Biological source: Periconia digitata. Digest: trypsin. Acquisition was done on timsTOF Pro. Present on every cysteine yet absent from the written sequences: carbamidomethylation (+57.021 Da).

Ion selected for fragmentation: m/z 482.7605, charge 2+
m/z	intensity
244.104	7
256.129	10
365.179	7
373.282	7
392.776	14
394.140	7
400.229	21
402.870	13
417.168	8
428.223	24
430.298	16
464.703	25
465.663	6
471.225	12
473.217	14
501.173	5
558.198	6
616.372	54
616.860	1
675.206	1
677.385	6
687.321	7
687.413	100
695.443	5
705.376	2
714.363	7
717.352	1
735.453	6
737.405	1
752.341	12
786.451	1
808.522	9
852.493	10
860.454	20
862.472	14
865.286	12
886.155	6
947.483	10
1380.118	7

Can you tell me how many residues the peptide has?
Its length is 8 residues.

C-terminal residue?
The residue is lysine (K).

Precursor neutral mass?
Subtract 1.00728 from the m/z and multiply the result by 2: 963.506 Da.

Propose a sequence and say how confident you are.
NYAWGLIK - 0.98

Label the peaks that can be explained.
y3 373.282; y4 430.298; y5 616.372; y6 687.413; b6-H2O 687.321

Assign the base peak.
m/z 687.413 is labelled y6, which refers to the last 6 residues (AWGLIK), charge 1+.

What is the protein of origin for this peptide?
Mitochondrial fission 1 protein (PDIGIT_LOCUS7173, A0A9W4UEA2), residues 41 to 48.

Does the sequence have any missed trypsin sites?
No missed cleavages.